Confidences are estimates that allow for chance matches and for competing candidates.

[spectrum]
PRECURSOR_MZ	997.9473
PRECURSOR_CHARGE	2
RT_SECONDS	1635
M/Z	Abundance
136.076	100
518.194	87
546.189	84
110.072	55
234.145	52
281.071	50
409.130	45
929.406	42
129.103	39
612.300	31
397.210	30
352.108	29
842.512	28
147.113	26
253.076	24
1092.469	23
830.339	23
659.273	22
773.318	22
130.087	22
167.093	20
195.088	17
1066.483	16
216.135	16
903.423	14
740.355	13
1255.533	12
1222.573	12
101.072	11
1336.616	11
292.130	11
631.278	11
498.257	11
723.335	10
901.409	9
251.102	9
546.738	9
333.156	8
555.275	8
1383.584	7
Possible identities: {"C(pyrocam)HAGHLNGVYYQGGTYSK": "leaning"}
Explained peaks: y_1 147.113 | y_2 234.145 | y_3 397.210 | y_4 498.257 | y_5 555.275 | y_6 612.300 | y_7 740.355 | y_8 903.423 | y_9 1066.483 | y_11 1222.573 | y_12 1336.616 | b_2 281.071 | b_3 352.108 | b_4 409.130 | b_5 546.189 | b_6 659.273 | b_7 773.318 | b_8 830.339 | b_9 929.406 | b_10 1092.469 | b_10²⁺ 546.738 | b_11 1255.533 | b_12 1383.584 | y_1-H2O 129.103 | y_1-NH3 130.087 | y_2-H2O 216.135 | y_7-NH3 723.335 | a_2 253.076 | a_5 518.194 | a_6 631.278 | a_9 901.409 | GH-CO internal 167.093 | GH internal 195.088 | YS internal 251.102 | YQ internal 292.130 | imm(Q) 101.072 | imm(H) 110.072 | imm(Y) 136.076

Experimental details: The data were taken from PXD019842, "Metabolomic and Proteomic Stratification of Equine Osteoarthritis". Sampled organism(s): Equus caballus. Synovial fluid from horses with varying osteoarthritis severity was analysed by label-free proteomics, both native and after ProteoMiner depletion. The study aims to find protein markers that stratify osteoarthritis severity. Sample details: material: synovial fluid; extract: native (no depletion). Proteins were subjected to digestion with trypsin. Measured on Q Exactive.